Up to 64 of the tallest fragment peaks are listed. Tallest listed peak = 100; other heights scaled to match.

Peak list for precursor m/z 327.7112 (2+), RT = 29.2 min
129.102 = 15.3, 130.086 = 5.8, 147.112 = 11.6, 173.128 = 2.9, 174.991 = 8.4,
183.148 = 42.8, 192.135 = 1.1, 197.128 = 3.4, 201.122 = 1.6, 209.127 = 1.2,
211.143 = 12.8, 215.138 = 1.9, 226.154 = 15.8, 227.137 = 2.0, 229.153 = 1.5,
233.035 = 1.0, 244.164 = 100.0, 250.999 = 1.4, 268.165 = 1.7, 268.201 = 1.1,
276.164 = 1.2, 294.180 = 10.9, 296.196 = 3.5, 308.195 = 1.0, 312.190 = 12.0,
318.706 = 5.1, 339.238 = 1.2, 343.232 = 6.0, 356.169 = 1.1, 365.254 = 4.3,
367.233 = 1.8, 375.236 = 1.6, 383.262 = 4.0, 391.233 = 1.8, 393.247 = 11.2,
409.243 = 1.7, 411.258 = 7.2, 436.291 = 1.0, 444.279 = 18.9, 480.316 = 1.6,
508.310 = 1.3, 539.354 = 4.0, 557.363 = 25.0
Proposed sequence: PLTVPK, 80%; or PITVPK, 15%
Leucine and isoleucine cannot be told apart here.
Neutral mass: 653.408 Da
Fragment ions under the best match: 147.112 (y1), 244.164 (y2), 343.232 (y3), 444.279 (y4), 557.363 (y5), 211.143 (b2), 312.190 (b3), 411.258 (b4), 508.310 (b5), 129.102 (y1-H2O), 130.086 (y1-NH3), 226.154 (y2-H2O), 227.137 (y2-NH3), 539.354 (y5-H2O), 294.180 (b3-H2O), 393.247 (b4-H2O), 183.148 (a2), 383.262 (a4), 480.316 (a5), 318.706 (parent-H2O^2+), 173.128 (int(TV-CO)), 197.128 (int(VP)), 201.122 (int(TV)), 215.138 (int(LT))

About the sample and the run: Organism: Homo sapiens. Protease used: trypsin. Note that fragmentation was by HCD.